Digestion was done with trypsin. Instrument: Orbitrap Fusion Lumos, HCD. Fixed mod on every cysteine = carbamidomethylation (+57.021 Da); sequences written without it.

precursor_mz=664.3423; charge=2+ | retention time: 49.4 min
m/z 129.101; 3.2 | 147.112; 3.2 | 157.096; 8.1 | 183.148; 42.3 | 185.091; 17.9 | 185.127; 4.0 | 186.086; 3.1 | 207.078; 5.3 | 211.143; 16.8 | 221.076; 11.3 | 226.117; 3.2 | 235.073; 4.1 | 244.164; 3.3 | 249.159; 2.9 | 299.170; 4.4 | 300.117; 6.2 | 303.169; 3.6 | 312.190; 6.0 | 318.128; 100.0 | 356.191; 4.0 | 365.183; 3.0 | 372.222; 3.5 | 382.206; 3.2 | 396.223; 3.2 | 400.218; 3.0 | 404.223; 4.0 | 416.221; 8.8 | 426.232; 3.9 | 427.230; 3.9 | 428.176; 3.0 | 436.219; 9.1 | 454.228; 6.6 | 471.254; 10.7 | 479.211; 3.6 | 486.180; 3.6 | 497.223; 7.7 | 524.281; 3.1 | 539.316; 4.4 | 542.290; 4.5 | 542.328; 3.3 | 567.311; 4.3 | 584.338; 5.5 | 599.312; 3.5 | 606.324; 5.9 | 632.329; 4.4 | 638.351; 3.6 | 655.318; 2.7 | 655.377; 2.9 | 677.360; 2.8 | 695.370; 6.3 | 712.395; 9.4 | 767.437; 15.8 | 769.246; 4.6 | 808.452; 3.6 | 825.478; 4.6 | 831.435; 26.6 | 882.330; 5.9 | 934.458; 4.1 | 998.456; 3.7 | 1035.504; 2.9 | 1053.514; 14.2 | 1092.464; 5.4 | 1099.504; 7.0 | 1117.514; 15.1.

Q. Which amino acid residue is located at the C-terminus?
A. D (aspartate).

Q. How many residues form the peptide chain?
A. Residue count: 14.

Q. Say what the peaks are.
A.
  221.08 y2
  318.13 y3
  185.13 b2
  471.25 b5
  584.34 b6
  655.38 b7
  712.40 b8
  825.48 b9
  300.12 y3-H2O
  428.18 y4-H2O
  486.18 y5-NH3
  454.23 b5-NH3
  567.31 b6-NH3
  638.35 b7-NH3
  695.37 b8-NH3
  808.45 b9-NH3
  299.17 internal-NLA
  356.19 internal-NLAG
  396.22 internal-IGQP
  400.22 internal-ATNL

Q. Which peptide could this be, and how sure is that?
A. IAATNLAGIGQPSD
Match confidence: secure

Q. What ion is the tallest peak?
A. m/z 318.128 is assigned as y3, that is, the last 3 residues (PSD), charge 1+.